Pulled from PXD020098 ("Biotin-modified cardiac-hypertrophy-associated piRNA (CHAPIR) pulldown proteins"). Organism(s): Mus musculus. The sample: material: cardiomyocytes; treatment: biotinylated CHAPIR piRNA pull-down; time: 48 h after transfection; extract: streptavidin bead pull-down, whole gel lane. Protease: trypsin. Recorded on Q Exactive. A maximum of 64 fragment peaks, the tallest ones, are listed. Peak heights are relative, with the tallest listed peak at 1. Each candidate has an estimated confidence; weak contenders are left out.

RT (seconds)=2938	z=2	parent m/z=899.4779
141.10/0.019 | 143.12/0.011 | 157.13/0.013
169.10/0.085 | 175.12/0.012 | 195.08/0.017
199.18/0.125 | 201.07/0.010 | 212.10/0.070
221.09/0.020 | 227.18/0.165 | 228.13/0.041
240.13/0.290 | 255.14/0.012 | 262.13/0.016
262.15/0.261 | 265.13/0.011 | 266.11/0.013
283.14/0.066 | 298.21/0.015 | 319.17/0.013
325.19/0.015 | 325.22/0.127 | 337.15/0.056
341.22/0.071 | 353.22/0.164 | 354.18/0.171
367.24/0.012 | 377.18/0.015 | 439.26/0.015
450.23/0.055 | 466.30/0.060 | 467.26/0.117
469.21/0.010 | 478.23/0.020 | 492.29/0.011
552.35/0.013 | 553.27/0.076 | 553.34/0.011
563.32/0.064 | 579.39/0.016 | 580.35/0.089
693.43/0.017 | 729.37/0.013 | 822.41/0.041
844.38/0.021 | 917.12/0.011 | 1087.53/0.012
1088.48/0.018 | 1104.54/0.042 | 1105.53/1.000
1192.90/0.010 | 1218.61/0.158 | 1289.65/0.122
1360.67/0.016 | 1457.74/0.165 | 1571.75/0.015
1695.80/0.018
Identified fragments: PA-CO internal (141.10) | PA internal (169.10) | y1+ (175.12) | a2+ (199.18) | NP internal (212.10) | b2+ (227.18) | LN internal (228.13) | PAA internal (240.13) | y2+ (262.15) | NPA internal (283.14) | LNP internal (325.19) | b3+ (341.22) | PAAI internal (353.22) | NPAA internal (354.18) | y3+ (377.18) | b5-NH3+ (492.29) | a6+ (552.35) | y9++ (553.27) | b6-NH3+ (563.32) | b6+ (580.35) | b7+ (693.43) | y13++ (729.37) | y7+ (822.41) | y9-H2O+ (1087.53) | y9-NH3+ (1088.48) | y9+ (1105.53) | y10+ (1218.61) | y11+ (1289.65) | y12+ (1360.67) | y13+ (1457.74)
Suggested sequence: ILNPAAIPE(cam)GQFIDSR (prob. 0.70)
Precursor neutral mass: 1796.941 Da